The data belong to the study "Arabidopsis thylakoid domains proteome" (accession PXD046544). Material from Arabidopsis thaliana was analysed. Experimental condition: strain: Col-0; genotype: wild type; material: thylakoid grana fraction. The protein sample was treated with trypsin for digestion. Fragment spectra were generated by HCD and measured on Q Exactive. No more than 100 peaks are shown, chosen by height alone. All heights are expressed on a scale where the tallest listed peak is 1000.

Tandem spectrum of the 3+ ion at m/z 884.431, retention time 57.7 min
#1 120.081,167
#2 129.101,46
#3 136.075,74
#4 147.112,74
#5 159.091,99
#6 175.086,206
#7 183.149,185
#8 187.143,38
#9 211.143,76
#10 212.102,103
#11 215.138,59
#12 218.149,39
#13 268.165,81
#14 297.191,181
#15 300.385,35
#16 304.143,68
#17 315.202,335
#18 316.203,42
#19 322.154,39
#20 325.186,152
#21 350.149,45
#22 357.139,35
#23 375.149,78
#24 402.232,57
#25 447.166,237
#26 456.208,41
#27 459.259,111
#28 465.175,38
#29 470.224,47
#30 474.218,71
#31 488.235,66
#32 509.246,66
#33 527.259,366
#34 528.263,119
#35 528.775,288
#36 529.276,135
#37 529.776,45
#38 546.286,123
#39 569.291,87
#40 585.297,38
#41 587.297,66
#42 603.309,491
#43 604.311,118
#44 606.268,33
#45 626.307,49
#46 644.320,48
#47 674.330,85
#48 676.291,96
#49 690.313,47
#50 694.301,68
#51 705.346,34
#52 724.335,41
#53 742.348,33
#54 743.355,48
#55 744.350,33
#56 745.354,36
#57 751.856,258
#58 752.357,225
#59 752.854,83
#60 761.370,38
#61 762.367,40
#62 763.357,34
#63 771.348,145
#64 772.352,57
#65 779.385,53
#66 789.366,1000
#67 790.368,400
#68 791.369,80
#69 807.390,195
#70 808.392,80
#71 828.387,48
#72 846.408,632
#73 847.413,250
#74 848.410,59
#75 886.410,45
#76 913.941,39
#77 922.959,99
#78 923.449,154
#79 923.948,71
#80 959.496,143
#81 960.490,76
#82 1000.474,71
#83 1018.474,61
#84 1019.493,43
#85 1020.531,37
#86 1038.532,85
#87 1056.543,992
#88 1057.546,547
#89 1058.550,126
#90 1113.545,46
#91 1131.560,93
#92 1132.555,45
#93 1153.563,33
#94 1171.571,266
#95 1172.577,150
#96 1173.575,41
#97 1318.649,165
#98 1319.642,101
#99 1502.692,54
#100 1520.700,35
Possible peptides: {"LTGTDVGYPGGLW(ox)FDPLGWGSGSPAK": "90%"}
Modified residues: oxidation on W13; Explained intensity: 84%; Order taken from the database: L1-T2, G3-D5, P9-G11, G18-W19
What each peak is:
b(8)-H2O	789.366
y(11)	1056.543
y(9)	846.408
y(11) iso1	1057.546
y(7)	603.309
b(8)-H2O iso1	790.368
int. PGGLW(ox)	527.259
y(3)	315.202
y(11)++	528.775
y(12)	1171.571
y(14)-H2O++	751.856
y(9) iso1	847.413
y(14)-H2O++ iso1	752.357
b(8)	807.390
int. PL-CO	183.149
y(3)-H2O	297.191
immonium F	120.081
y(13)	1318.649
int. PGGL	325.186
y(12) iso1	1172.577
y(10)	959.496
y(11)++ iso1	529.276
y(11) iso2	1058.550
y(6)	546.286
int. PGGLW(ox) iso1	528.263
y(7) iso1	604.311
y(5)	459.259
int. PGG	212.102
y(13) iso1	1319.642
y(18)++	922.959
immonium W	159.091
b(12)	1131.560
b(6)-H2O	569.291
int. PGGLW(ox)F	674.330
y(11)-H2O	1038.532
y(14)-H2O++ iso2	752.854
int. PLG	268.165
b(8)-H2O iso2	791.369
b(8) iso1	808.392
int. TGTD	375.149
int. PL	211.143
immonium Y	136.075
y(1)	147.112
b(11)-H2O	1000.474
b(6)	587.297
b(5)	488.235
b(11)	1018.474
b(2)	215.138
y(9) iso2	848.410
y(4)	402.232
y(14)-H2O	1502.692
b(7)-H2O	626.307
b(7)	644.320
y(9)-H2O	828.387
b(5)-H2O	470.224
b(12)-H2O	1113.545
y(1)-H2O	129.101
b(12) iso1	1132.555
y(11)++ iso2	529.776
int. W(ox)F	350.149
y(3) iso1	316.203
y(12) iso2	1173.575
y(2)	218.149
y(18)-H2O++	913.941
int. W(ox)F-CO	322.154
y(7)-H2O	585.297
a(2)	187.143
int. W(ox)FD	465.175
y(14)	1520.700
y(12)-H2O	1153.563